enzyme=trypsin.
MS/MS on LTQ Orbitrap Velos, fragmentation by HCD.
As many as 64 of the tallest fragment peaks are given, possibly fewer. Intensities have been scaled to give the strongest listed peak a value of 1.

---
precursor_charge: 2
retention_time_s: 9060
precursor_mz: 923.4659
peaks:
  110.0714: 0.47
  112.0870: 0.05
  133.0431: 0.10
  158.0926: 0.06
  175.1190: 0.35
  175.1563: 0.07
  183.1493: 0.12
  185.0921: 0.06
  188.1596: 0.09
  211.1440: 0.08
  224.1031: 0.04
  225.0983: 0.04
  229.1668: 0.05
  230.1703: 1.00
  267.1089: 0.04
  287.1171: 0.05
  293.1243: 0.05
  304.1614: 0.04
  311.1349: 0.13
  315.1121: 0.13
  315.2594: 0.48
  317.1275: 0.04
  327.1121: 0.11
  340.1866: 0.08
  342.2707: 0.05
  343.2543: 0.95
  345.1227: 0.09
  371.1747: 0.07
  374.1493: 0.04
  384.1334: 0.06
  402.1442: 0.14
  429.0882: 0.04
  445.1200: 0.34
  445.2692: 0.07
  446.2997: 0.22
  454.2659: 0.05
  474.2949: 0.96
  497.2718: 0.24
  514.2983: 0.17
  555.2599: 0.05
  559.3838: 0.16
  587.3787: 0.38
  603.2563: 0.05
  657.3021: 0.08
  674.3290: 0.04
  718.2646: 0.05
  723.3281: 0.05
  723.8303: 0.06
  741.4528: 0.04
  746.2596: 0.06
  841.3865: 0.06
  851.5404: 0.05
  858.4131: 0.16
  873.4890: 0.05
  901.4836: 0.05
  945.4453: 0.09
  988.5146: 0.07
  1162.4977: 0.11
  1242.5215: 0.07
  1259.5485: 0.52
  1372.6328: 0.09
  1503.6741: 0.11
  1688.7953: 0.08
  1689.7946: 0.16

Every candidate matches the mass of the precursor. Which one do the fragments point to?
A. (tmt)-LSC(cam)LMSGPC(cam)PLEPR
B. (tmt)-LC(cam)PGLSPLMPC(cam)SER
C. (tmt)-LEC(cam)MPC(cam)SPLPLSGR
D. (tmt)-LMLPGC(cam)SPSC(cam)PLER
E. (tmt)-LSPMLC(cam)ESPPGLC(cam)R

Choice D, (tmt)-LMLPGC(cam)SPSC(cam)PLER. Tally of matched b and y ions: 4 for A, 4 for B, 3 for C, 16 for D and 3 for E.

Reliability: 99%
Peaks accounted for:
112.0870  Imm-R-NH3
133.0431  Imm-C(cam)
158.0926  y1-NH3+
175.1190  y1+
183.1493  int(LP-CO)
185.0921  int(SP)
211.1440  int(LP)
230.1703  cleaved tag
304.1614  y2+
315.1121  int(PGC(cam))
315.2594  a1+
327.1121  int(C(cam)SP-H2O)
340.1866  int(PLE)
343.2543  b1+
345.1227  int(C(cam)SP)
371.1747  int(C(cam)PL)
402.1442  int(PGC(cam)S)
446.2997  a2+
474.2949  b2+
497.2718  y4-NH3+
514.2983  y4+
555.2599  int(PSC(cam)PL)
559.3838  a3+
587.3787  b3+
657.3021  y5-NH3+
674.3290  y5+
741.4528  b5+
841.3865  y7-NH3+
858.4131  y7+
873.4890  a6+
901.4836  b6+
945.4453  y8+
988.5146  b7+
1162.4977  y10+
1242.5215  y11-NH3+
1259.5485  y11+
1372.6328  y12+
1503.6741  y13+